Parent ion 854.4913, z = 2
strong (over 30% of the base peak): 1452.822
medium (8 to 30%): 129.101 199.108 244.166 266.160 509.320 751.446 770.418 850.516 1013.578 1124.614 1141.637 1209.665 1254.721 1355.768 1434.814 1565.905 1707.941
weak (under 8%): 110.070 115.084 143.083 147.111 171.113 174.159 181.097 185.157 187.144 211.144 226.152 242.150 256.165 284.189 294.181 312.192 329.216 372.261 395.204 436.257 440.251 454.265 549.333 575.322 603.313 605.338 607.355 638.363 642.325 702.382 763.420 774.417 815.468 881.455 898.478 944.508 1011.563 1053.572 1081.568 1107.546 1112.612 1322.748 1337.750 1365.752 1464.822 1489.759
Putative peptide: AALPTIQYVLEHKPK
P(correct): 99%
Modified residues: none
Formula: C80H130N20O21
Theoretical neutral mass: 1706.9719 Da
Matched intensity: 72%
Bonds covered: 13 of 14
Precursor neutral mass: 1706.968 Da
Specificity: one end was not made by the enzyme
Fragment ions:
* 110.070 = Imm-H
* 129.101 = y1-H2O+
* 143.083 = b2+
* 147.111 = y1+
* 171.113 = internal PT-CO
* 181.097 = internal PT-H2O
* 199.108 = internal PT
* 211.144 = internal LP
* 242.150 = internal IQ
* 244.166 = y2+
* 256.165 = b3+
* 266.160 = internal HK
* 294.181 = internal LPT-H2O
* 312.192 = internal LPT
* 372.261 = y3+
* 395.204 = internal EHK
* 436.257 = b5-H2O+
* 440.251 = internal PTIQ
* 454.265 = b5+
* 509.320 = y4+
* 603.313 = internal PTIQY
* 638.363 = y5+
* 702.382 = internal PTIQYV
* 751.446 = y6+
* 850.516 = y7+
* 1013.578 = y8+
* 1124.614 = y9-NH3+
* 1141.637 = y9+
* 1254.721 = y10+
* 1337.750 = y11-H2O+
* 1355.768 = y11+
* 1434.814 = y12-H2O+
* 1452.822 = y12+
* 1464.822 = b13+
* 1565.905 = y13+

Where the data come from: Proteins were digested with trypsin.